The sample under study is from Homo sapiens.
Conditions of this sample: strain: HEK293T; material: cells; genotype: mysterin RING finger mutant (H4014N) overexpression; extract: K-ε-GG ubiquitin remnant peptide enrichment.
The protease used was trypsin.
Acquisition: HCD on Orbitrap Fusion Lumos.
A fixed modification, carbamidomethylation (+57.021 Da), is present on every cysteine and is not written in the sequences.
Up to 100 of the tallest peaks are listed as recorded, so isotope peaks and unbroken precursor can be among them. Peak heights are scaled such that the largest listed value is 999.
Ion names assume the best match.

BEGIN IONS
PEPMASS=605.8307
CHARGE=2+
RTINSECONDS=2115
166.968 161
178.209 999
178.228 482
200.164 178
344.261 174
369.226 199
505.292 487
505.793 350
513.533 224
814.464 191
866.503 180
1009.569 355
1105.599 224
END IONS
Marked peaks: 505.292 y8(2+), 1009.569 y8, 505.793 y8(2+) M+1, 369.226 y3
Call: NSPVTK(gg)TPPR (weak, 60%)
Observed mass: 1209.647 Da